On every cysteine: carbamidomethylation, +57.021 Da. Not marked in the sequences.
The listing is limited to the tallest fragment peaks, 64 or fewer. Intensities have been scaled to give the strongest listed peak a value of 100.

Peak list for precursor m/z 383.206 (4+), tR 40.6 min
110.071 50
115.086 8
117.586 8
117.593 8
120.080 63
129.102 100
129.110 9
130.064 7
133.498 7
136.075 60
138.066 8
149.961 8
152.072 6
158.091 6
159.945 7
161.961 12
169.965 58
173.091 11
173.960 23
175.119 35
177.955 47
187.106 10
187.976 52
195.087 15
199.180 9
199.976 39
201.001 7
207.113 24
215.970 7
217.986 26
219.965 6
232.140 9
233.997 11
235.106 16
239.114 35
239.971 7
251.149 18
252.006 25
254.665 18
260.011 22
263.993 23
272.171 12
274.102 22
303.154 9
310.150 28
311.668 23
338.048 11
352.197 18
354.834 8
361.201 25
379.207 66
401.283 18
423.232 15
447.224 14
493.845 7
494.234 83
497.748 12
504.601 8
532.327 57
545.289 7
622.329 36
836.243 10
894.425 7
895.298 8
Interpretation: ATHLLTGDVKDFGR
Assignment confidence: confident
Competing matches: nothing close
Elemental formula: C67H108N20O21
Cleavages seen: 11 of 13
From protein: Putative PIN domain protein (NITMOv2_3141, A0A0K2GF04)
Measured neutral mass: 1528.795 Da
Order not fixed by the main ion series: A1-T2, G7-D8
Annotation: 494.234 [y4], 379.207 [y3], 120.080 [immonium F], 110.071 [immonium H], 622.329 [y5], 175.119 [y1], 310.150 [b3], 361.201 [y6^2], 311.668 [y5^2], 274.102 [int. TGD], 352.197 [y6-H2O^2], 423.232 [b4], 447.224 [y8^2], 497.748 [y9^2], 173.091 [b2], 303.154 [y5-NH3^2], 232.140 [y2], 545.289 [y10-H2O^2], 158.091 [y1-NH3]

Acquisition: The material is from Nitrospira moscoviensis. Recorded for this sample: run type: fraction series; strain: M-1; genome: NZ_CP011801.1; material: cells; medium: NOB mineral salts medium with nitrite; setting: membrane bioreactor, steady state; extract: soluble protein fraction, high pH reversed-phase fractionated; fraction: high pH fraction 5. Protein cleavage by trypsin. Acquisition was done on Q Exactive.